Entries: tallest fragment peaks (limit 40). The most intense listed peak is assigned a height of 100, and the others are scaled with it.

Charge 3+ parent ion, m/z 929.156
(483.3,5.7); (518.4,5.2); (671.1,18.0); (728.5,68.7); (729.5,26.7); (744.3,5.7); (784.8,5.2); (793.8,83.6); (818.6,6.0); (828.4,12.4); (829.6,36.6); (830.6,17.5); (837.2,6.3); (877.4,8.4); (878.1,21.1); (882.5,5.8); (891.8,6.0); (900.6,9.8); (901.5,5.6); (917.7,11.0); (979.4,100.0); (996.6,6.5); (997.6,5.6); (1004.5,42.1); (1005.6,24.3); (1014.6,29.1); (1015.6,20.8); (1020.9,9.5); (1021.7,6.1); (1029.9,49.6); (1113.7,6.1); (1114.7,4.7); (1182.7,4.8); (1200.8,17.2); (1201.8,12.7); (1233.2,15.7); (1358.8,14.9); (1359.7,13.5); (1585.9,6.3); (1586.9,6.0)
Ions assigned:
y4 518.4
y6 +PL 728.5
y7 +T 829.6
y8 +A 900.6
y9 +N 1014.6
y10 +V 1113.7
y11 +S 1200.8
y17^2 891.8
b5 818.6
b6 +W 1004.5
b10 1358.8
b11^2 +Q 744.3
b12 +V 1585.9
b12^2 793.8
b13^2 +S 837.2
b16^2 +VNA 979.4
b17^2 +T 1029.9
y9-H2O 996.6
y11-H2O 1182.7
b14-H2O^2 877.4
y6 isotope 729.5
y7 isotope 830.6
y8 isotope 901.5
b6 isotope 1005.6
y9 isotope 1015.6
y10 isotope 1114.7
y11 isotope 1201.8
b10 isotope 1359.7
b12 isotope 1586.9
Proposed peptide: (+229.16)-QMNTNWPASVQVSVNATPLTIER (0.90)
Chemical formula: C118[13C]4H198N33[15N]O38S
Calculated mass: 2784.4432 Da
Share of listed intensity explained: 85%
Bond coverage: 11 of 22
Neutral mass: 2784.446 Da
Order taken from the database: Q1-N5, P7-V10, P18-L19, T20-R23

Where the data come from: In terms of species, the sample is from Homo sapiens. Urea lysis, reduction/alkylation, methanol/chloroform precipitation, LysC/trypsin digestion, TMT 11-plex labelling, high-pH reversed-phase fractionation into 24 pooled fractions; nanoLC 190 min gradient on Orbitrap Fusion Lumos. The sample: run type: fraction series; strain: Jurkat; material: cells; health: T-cell acute lymphoblastic leukemia cell line; time: 4 hours; tmt channels: vehicle (DMSO) x3, ALV1 1 µM, ALV2 1 µM; fraction: 14. Digestion was done with trypsin. Tandem mass spectra were obtained on Orbitrap Fusion Lumos by means of CID fragmentation. MS2 resolution: low (0.5 m/z tolerance).